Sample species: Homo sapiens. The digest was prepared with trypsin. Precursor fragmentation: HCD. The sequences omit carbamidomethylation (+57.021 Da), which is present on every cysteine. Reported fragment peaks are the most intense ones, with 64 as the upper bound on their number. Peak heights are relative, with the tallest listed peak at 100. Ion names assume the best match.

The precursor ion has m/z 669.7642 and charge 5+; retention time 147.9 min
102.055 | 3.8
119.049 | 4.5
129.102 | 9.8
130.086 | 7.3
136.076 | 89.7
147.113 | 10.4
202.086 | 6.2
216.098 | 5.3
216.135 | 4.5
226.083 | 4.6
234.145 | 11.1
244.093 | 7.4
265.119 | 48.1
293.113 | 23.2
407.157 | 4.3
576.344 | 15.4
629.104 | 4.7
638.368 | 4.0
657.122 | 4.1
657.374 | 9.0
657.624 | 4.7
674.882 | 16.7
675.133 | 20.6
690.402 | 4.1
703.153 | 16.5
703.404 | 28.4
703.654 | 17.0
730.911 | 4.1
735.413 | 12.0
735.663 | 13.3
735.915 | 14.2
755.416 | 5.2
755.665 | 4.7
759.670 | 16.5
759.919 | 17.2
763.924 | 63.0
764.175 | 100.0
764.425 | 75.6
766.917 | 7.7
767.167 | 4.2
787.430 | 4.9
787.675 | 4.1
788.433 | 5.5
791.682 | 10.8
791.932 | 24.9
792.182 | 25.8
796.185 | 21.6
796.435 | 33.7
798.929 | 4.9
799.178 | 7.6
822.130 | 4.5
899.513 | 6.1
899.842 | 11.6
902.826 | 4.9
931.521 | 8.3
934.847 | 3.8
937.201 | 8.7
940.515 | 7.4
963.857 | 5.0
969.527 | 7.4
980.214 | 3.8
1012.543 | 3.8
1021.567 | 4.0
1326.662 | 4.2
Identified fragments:
mz,ion
147.11,y1 +K
234.15,y2 +S
690.40,y6
576.34,y15+++
638.37,y17+++ +AD
1021.57,y18++ +E
899.51,y24+++
937.20,y25+++ +L
980.21,y26+++ +E
293.11,b2 +YE
407.16,b3 +N
129.10,y1-H2O
130.09,y1-NH3
216.14,y2-H2O
265.12,a2
102.06,imm(E)
136.08,imm(Y)
899.84,y24+++ 13C
Proposed peptide: YENELALRQSVEADINGLRRVLDELTLSK
How sure: high, 90%
Modifications: none | Error: +3.3 ppm | Explained intensity: 28% | Bond coverage: 10 of 28 | Protein's organism: Homo sapiens | Order not fixed by the main ion series: Y1-E2, A6-V11, A13-D14, I15-D23, E24-L27